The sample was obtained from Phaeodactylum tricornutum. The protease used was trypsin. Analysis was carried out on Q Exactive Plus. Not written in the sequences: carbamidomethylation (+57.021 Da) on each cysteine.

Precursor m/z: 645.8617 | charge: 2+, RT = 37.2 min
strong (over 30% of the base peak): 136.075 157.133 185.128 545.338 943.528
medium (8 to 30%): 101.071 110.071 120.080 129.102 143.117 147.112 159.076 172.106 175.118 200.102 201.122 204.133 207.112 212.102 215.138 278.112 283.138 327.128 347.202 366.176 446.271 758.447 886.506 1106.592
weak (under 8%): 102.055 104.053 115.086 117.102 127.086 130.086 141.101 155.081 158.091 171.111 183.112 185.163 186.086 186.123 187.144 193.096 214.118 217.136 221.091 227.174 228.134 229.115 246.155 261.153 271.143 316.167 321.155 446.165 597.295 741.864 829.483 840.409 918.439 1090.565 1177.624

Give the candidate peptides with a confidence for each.
1. LAYGGANVVVTAR, 99%

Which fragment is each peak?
[(136.075, "Imm-Y"), (157.133, "a2"), (158.091, "y1-NH3"), (175.118, "y1"), (183.112, "int(VT-H2O)"), (185.128, "b2"), (186.086, "int(AN)"), (186.123, "int(NV-CO)"), (193.096, "int(YG-CO)"), (201.122, "int(VT)"), (214.118, "int(NV)"), (221.091, "int(YG)"), (246.155, "y2"), (278.112, "int(YGG)"), (347.202, "y3"), (446.271, "y4"), (545.338, "y5"), (758.447, "y7"), (829.483, "y8"), (886.506, "y9"), (943.528, "y10"), (1106.592, "y11"), (1177.624, "y12")]

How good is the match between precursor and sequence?
The mass error is -0.3 ppm, as the calculated m/z is 645.8619.

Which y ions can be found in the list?
y1, y2, y3, y4, y5, y7, y8, y9, y10, y11 and y12.

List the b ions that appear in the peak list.
b2.